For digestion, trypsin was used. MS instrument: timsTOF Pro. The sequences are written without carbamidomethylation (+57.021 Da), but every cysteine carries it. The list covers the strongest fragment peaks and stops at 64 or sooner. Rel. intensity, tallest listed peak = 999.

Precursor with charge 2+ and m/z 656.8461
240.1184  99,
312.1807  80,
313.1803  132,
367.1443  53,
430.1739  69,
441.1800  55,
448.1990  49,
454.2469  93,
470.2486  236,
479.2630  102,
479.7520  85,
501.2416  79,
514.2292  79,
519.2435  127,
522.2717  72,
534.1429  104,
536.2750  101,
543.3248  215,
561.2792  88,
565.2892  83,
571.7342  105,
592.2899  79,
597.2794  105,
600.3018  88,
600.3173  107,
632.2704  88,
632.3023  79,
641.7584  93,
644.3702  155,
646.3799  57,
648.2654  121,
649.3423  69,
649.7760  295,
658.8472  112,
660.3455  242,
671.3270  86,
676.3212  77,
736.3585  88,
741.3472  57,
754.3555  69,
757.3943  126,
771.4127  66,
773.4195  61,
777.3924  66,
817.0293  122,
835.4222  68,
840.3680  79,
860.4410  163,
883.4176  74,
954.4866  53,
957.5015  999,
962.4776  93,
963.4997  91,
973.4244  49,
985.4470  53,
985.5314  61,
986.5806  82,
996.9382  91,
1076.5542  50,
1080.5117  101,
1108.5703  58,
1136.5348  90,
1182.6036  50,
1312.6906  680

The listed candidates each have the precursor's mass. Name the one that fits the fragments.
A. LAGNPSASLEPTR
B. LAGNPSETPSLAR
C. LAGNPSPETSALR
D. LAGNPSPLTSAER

B
Matches among the b and y ions: 6 for A, 8 for B, 6 for C and 6 for D.

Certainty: 0.99
Fragment assignments:
* 957.5015 = y9
* 1312.6906 = precursor
* 470.2486 = y9-H2O^2
* 543.3248 = y5
* 860.4410 = y8
* 644.3702 = y6
* 479.2630 = y9^2
* 536.2750 = y10^2
* 600.3018 = y12^2
* 522.2717 = b6-H2O
* 773.4195 = y7